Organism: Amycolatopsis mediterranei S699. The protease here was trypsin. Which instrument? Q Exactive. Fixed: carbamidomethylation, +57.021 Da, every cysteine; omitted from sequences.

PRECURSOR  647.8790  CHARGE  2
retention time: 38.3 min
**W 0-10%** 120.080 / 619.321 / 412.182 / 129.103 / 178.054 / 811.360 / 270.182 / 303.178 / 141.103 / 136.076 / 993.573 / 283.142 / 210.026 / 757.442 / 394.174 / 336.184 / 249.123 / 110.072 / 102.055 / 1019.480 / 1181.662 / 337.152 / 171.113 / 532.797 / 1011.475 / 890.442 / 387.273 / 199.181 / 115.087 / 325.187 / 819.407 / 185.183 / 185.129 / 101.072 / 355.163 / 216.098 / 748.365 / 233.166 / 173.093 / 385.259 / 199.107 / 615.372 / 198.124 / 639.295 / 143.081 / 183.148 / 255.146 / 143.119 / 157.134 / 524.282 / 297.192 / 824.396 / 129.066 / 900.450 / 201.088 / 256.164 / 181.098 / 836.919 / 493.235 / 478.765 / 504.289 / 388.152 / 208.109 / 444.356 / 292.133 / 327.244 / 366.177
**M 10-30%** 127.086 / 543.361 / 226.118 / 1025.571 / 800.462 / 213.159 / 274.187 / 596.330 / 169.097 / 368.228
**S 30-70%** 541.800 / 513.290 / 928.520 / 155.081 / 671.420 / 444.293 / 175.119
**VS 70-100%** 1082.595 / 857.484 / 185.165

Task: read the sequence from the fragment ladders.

The precursor at m/z 647.8790, charge 2+, has a neutral mass of 1293.743 Da.

y series | from C-terminus | start H2O + H+ (19.018):
y1 175.119: +156.101 = R
y2 274.187: +99.068 = V
y3 387.273: +113.086 = L/I
y4 444.293: +57.020 = G
y5 543.361: +99.068 = V
y6 671.420: +128.059 = Q
y7 800.462: +129.042 = E
y8 857.484: +57.022 = G
y9 928.520: +71.036 = A
y10 1025.571: +97.051 = P
y11 1082.595: +57.024 = G
y12 1181.662: +99.067 = V
From the final y ion to the whole peptide (MH+): 113.09 = L/I

The b ladder begins at 1.007 (a proton) and is read from the N-terminus:
b2 213.159: +212.152 = a gap that could be L/I + V
b3 270.182: +57.023 = G

The sequence assigned to this spectrum is LVGPAGEQVGIVR, and its computed mass is 1293.740 Da. The mass differences alone cannot distinguish L from I.

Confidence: very high, 99%
Peak assignments: imm. Q (101.072); imm. E (102.055); int GP-28 (127.086); int AG (129.066); int PA-28 (141.103); int GI-28 (143.119); int GP (155.081); int PA (169.097); int GI (171.113); y1 (175.119); a2 (185.165); b2 (213.159); int GPA (226.118); b3 (270.182); y2 (274.187); int GPAG (283.142); int VGPA (325.187); int PAGE (355.163); y3 (387.273); y4 (444.293); y10-18^2+ (504.289); y10^2+ (513.290); y11-18^2+ (532.797); y11^2+ (541.800); y5 (543.361); y6 (671.420); y7 (800.462); y8 (857.484); y9 (928.520); y10 (1025.571); y11 (1082.595); y12 (1181.662)